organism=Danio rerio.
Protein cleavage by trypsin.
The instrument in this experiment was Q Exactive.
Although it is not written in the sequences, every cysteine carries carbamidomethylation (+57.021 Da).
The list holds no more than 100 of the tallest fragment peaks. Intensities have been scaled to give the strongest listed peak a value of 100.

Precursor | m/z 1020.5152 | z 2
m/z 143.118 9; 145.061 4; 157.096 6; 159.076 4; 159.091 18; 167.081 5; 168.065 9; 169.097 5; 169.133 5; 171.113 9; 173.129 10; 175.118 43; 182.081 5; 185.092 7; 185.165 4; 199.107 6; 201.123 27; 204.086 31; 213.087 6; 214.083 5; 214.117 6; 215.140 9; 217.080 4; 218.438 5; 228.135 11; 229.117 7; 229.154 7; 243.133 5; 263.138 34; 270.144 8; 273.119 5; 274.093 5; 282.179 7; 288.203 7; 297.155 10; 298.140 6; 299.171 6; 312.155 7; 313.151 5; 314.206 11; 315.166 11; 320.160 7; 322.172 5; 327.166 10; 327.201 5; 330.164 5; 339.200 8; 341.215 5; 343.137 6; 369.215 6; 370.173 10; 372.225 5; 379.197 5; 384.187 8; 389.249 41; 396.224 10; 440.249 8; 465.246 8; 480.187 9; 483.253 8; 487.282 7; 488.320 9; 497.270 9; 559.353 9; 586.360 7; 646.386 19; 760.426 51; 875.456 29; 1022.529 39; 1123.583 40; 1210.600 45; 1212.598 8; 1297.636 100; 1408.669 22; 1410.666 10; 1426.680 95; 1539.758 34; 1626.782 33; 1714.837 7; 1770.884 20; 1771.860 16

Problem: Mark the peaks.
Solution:
mz,ion
175.118,y_1
288.203,y_2
389.249,y_3
488.320,y_4
559.353,y_5
646.386,y_6
760.426,y_7
875.456,y_8
1022.529,y_9
1123.583,y_10
1210.600,y_11
1297.636,y_12
1426.680,y_13
1539.758,y_14
1626.782,y_15
157.096,b_2
327.201,b_4
372.225,y_3-NH3
1408.669,y_13-H2O
396.224,b_5-H2O
483.253,b_6-H2O
143.118,int GL-CO
145.061,int GS
159.076,int SA
171.113,int GL
173.129,int SI-CO
201.123,int SI
215.140,int TI
217.080,int ES
228.135,int GLG
243.133,int IE
273.119,int NSA
312.155,int SIE-H2O
314.206,int VTI
315.166,int GLGS
330.164,int SIE

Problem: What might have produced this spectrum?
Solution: VGLGSSIESSTFDNSAVTIR - very high, 99%

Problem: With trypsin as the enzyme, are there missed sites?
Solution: None present.

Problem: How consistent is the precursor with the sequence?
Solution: Taking 1020.5158 as the calculated m/z, the error equals -0.6 ppm.

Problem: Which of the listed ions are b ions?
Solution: b2 and b4.

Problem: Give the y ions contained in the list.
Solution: y1, y2, y3, y4, y5, y6, y7, y8, y9, y10, y11, y12, y13, y14 and y15.